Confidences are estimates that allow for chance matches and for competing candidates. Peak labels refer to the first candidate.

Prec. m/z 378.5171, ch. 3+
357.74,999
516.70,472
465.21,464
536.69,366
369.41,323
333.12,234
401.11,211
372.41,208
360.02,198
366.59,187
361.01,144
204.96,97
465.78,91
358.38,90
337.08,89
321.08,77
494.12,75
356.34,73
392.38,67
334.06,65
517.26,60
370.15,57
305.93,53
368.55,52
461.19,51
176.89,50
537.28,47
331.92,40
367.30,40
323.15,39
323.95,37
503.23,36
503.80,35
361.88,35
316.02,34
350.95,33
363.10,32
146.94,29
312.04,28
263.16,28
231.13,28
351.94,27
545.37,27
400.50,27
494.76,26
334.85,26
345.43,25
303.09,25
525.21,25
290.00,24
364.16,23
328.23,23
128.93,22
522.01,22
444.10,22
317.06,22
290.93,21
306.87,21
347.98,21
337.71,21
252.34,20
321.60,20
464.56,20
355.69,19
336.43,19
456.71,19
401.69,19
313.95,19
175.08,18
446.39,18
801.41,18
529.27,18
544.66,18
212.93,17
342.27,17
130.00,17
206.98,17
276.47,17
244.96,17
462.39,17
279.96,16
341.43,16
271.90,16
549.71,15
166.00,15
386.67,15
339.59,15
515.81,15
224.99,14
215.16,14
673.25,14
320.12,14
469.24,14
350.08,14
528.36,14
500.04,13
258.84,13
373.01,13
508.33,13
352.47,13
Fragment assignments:
- y1 +K, 146.94
- y4 +QGE, 461.19
- y8++, 465.21
- y9++ +C, 516.70
- b2 +TC, 204.96
- b6++, 337.08
- y3 or b3, 333.12
- y7++ or b7++, 401.11
- precursor-H2O+++, 372.41
- y4 isotope, 462.39
Peptide: TCKPGWQGEK [0.99]
Mods: none; Formula: C49H76N14O15S; Calculated monoisotopic mass: 1132.5335 Da; Share of listed intensity explained: 29%; Bond coverage: 4 of 9; Source protein: Vitamin K-dependent protein S (PROS1, P07225); Location: 144-153; Residues the ladder does not order: K3-W6, Q7-E9

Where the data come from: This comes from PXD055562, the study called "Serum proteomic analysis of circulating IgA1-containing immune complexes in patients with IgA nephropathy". This one is from Homo sapiens. Digestion protease: trypsin. Source instrument: LTQ Orbitrap Velos. MS2 resolution: low (0.5 m/z tolerance).